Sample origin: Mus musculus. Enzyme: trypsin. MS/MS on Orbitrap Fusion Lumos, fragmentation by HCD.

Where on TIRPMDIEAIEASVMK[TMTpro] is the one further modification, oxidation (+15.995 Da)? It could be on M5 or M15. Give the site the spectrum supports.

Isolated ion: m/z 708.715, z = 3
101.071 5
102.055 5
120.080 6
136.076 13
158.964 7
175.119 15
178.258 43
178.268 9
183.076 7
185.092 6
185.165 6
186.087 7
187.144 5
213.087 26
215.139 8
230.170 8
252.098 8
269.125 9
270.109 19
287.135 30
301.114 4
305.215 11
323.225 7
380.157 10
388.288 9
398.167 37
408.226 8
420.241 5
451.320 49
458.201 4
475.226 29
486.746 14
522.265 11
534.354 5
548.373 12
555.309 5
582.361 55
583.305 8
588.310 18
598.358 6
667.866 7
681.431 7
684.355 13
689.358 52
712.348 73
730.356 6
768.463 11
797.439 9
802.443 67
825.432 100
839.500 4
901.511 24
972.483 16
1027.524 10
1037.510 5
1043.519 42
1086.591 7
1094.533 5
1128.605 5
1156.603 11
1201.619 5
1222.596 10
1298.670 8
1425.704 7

Putting the modification on M5 matches y2 at 582.361, b8 at 972.483 and b9 at 1043.519; putting it on M15 does not. Modification site M5, peptide TIRPM[Oxidation]DIEAIEASVMK[TMTpro].

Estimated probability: 85%
Competing matches: TIRP[Oxidation]MDIEAIEASVMK[TMTpro] (confidence 10%)
Peak assignments, taking the likeliest candidate:
825.432: b7-H2O
712.348: b6-H2O
582.361: y2
451.320: y1
1043.519: b9
972.483: b8
486.746: b8++
522.265: b9++
768.463: y4
1156.603: b10
305.215: intact tag
215.139: b2
681.431: y3
1425.704: b13-H2O
730.356: b6
187.144: a2
102.055: imm(E)
1128.605: a10
839.500: y5